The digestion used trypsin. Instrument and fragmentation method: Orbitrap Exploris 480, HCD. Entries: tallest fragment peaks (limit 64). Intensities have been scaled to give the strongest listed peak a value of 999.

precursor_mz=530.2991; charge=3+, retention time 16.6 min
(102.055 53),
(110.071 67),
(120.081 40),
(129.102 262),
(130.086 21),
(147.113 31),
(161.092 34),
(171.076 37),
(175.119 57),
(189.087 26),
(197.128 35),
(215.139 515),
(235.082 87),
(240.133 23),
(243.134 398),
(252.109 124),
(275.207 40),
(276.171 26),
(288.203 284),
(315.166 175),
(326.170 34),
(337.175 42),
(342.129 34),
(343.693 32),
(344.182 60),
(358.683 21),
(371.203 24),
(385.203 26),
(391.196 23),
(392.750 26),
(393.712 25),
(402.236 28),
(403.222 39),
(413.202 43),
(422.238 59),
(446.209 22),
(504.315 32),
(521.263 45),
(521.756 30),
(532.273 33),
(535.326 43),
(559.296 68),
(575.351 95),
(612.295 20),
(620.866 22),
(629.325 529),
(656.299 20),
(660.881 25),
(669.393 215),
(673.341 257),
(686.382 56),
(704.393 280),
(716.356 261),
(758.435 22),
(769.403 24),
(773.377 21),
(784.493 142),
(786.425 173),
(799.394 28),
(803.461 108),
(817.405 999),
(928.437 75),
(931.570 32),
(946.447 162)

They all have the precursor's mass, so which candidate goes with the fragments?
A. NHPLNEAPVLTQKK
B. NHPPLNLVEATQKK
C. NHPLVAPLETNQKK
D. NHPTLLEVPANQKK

(B)
Matches (b and y ions) = 6 for A, 15 for B, 5 for C and 5 for D.

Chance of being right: 99%
Fragment matches: E immonium (102.055), H immonium (110.071), y1-H2O (129.102), y1-NH3 (130.086), y1 (147.113), b2-NH3 (235.082), b2 (252.109), y2 (275.207), b6++ (337.175), y6-H2O++ (343.693), b7-NH3++ (385.203), b7++ (393.712), y7++ (402.236), internal PPLN (422.238), y4 (504.315), internal PPLNL (535.326), b5 (559.296), y5 (575.351), y11++ (620.866), y12-NH3++ (660.881), y12++ (669.393), b6 (673.341), y6-H2O (686.382), y6 (704.393), a7 (758.435), b7-NH3 (769.403), b7 (786.425), y7 (803.461)